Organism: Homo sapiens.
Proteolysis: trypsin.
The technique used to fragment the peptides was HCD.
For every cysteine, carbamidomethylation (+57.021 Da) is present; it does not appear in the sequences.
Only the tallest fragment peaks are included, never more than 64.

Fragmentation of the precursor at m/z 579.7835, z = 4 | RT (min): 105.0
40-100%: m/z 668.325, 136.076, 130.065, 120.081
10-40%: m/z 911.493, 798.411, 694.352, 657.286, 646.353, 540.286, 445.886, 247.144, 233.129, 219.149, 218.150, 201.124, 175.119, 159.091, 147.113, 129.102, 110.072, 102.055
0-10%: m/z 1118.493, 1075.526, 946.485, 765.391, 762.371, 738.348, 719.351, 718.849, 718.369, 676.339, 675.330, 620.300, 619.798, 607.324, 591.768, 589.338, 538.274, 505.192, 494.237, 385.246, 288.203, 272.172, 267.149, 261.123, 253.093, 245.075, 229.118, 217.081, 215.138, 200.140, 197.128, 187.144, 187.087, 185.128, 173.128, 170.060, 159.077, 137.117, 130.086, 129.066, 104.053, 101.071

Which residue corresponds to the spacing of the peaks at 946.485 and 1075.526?
The gap equals 129.041 and corresponds to glutamate (E), which has a residue mass of 129.043.

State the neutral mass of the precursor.
The calculation (m/z − 1.00728) × 4 returns 2315.105 Da.

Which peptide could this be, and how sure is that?
LQHDLSWTPYEDIEKQDAK (almost certain, 99%)

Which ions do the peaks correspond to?
imm(Q) = 101.071, imm(E) = 102.055, imm(H) = 110.072, y1-H2O = 129.102, y1-NH3 = 130.086, imm(Y) = 136.076, y1 = 147.113, imm(W) = 159.091, y2-H2O = 200.140, y2-NH3 = 201.124, y2 = 218.150, y11+++ = 445.886, b4 = 494.237, internal-PYED = 505.192, b5 = 607.324, y10++ = 619.798, y10++ iso1 = 620.300, y11++ = 668.325, b6-H2O = 676.339, b6 = 694.352, y6 = 718.369, y12++ = 718.849, y12++ iso1 = 719.351, y8 = 946.485, y9 = 1075.526